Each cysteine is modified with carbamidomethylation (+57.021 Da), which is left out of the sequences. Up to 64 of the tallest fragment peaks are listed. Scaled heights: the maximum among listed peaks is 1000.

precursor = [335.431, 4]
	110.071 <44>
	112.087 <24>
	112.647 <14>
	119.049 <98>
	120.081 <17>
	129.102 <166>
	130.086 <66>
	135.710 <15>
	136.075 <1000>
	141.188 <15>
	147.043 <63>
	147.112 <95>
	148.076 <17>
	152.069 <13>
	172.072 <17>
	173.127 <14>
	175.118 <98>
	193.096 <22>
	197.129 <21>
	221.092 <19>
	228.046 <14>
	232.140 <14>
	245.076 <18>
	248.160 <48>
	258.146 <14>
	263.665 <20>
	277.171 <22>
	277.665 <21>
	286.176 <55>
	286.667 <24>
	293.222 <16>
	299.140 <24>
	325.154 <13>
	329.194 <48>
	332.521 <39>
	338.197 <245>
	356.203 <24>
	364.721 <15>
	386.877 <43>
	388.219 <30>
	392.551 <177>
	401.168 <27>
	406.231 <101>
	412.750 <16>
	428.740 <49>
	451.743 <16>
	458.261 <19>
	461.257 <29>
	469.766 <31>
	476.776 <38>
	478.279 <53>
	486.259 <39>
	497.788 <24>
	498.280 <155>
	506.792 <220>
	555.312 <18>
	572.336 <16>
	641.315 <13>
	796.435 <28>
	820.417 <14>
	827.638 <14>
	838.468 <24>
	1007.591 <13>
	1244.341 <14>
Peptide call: YYGNIRPSGRR
ID confidence: very strong
Theoretical neutral mass: 1337.6953 Da | Protein: Inositol 1,4,5-trisphosphate-gated calcium channel ITPR1 (Itpr1, P11881) | Protein's organism: Mus musculus | Neutral mass: 1337.695 Da
Annotated peaks: 112.087 imm R-NH3, 130.086 y3+++, 136.075 imm Y, 172.072 internal GN, 175.118 y1+, 193.096 internal YG-CO, 221.092 internal YG, 277.665 y5-H2O++, 286.667 y5++, 299.140 a2+, 338.197 y9+++, 356.203 y6-NH3++, 364.721 y6++, 392.551 y10+++, 412.750 y7-NH3++, 469.766 y8-NH3++, 478.279 y8++, 497.788 y9-H2O++, 498.280 y9-NH3++, 506.792 y9++, 572.336 y5+

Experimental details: The study covers Homo sapiens and Mus musculus. The sample: strain: C57BL/6; material: cerebellum; genotype: Sacs knockout; extract: whole tissue lysate (8 M urea); method: Orbitrap Exploris 480. The enzyme used for digestion was trypsin. Peptide fragmentation: HCD.